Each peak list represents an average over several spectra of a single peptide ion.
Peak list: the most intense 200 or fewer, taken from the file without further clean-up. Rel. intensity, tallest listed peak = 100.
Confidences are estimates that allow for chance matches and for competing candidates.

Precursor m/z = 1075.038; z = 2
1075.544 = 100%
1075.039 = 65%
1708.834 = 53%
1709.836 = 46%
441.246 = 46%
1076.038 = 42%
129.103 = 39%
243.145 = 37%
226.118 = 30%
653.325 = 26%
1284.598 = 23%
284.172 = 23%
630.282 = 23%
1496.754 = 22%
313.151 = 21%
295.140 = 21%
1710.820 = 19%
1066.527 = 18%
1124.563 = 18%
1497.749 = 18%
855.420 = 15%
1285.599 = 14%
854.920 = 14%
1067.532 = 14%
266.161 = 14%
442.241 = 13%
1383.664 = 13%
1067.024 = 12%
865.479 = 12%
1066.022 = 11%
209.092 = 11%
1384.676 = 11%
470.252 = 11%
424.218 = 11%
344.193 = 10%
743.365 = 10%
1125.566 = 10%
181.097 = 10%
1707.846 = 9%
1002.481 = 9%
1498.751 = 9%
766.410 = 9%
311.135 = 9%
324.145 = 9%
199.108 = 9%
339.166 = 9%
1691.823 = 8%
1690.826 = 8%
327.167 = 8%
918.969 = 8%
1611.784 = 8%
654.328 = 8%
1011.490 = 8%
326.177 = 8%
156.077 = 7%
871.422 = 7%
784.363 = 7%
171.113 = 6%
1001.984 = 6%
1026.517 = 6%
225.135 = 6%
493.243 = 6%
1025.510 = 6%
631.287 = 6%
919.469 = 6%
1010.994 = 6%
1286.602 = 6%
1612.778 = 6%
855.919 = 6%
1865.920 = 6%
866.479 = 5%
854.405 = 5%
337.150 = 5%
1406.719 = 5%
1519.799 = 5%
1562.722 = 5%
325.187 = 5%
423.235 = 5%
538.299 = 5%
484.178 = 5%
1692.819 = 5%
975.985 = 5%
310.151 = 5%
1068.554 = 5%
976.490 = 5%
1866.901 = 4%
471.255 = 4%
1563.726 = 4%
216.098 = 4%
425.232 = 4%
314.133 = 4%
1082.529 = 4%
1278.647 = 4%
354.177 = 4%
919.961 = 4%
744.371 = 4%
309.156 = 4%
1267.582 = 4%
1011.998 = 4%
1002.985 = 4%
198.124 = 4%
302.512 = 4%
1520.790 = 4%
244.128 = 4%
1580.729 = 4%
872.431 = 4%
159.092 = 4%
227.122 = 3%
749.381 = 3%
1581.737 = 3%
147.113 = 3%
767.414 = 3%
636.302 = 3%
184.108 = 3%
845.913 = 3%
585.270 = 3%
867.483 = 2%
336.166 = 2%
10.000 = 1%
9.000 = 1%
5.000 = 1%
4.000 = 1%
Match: PTNKPN[Deamidated]LVC[Carbamidomethyl]GPVQIC[Carbamidomethyl]WHK
Match probability: 99%
Formula: C95H149N27O26S2; Theoretical neutral mass: 2148.0609 Da; Order not fixed by the main ion series: P11-V12
Ions assigned: 147.113 is y1 | 284.172 is y2 | 470.252 is y3 | 630.282 is y4 | 743.365 is y5 | 871.422 is y6 | 1124.563 is y9 | 1284.598 is y10 | 1383.664 is y11 | 1496.754 is y12 | 1611.784 is y13 | 1708.834 is y14 | 854.920 is y14 2+ | 918.969 is y15 2+ | 975.985 is y16 2+ | 1026.517 is y17 2+ | 199.108 is b2 | 313.151 is b3 | 441.246 is b4 | 538.299 is b5 | 653.325 is b6 | 766.410 is b7 | 865.479 is b8 | 1025.510 is b9 | 1082.529 is b10 | 1278.647 is b12 | 1406.719 is b13 | 1519.799 is b14 | 1865.920 is b16 | 1001.984 is b17 2+ | 129.103 is y1-H2O | 266.161 is y2-H2O | 854.405 is y6-NH3 | 1267.582 is y10-NH3 | 181.097 is b2-H2O | 295.140 is b3-H2O | 423.235 is b4-H2O | 424.218 is b4-NH3 | 636.302 is b6-NH3 | 749.381 is b7-NH3 | 171.113 is a2 | 1066.022 is precursor-H2O 2+ | 1066.527 is precursor-NH3 2+ | 1075.039 is precursor 2+ | 216.098 is int(TN) | 243.145 is int(NK) | 324.145 is int(WH) | 325.187 is int(PVQ) | 326.177 is int(PN[Deamidated]L) | 344.193 is int(TNK) | 484.178 is int(C[Carbamidomethyl]WH) | 585.270 is int(PN[Deamidated]LVC[Carbamidomethyl]) | 159.092 is imm W | 471.255 is y3 M+1 | 631.287 is y4 M+1 | 654.328 is b6 M+1 | 744.371 is y5 M+1 | 767.414 is b7 M+1 | 855.420 is y14 2+ M+1 | 855.919 is y14 2+ M+2 | 866.479 is b8 M+1 | 867.483 is b8 M+2 | 872.431 is y6 M+1 | 919.469 is y15 2+ M+1 | 919.961 is y15 2+ M+2 | 976.490 is y16 2+ M+1 | 1002.481 is b17 2+ M+1 | 1002.985 is b17 2+ M+2 | 1067.024 is precursor-NH3 2+ M+1 | 1067.532 is precursor-NH3 2+ M+2 | 1075.544 is precursor 2+ M+1 | 1076.038 is precursor 2+ M+2 | 1125.566 is y9 M+1 | 1285.599 is y10 M+1 | 1286.602 is y10 M+2 | 1384.676 is y11 M+1 | 1497.749 is y12 M+1 | 1498.751 is y12 M+2 | 1520.790 is b14 M+1 | 1612.778 is y13 M+1 | 1709.836 is y14 M+1 | 1710.820 is y14 M+2 | 1866.901 is b16 M+1

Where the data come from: Biological source: Escherichia coli. These are HCD spectra.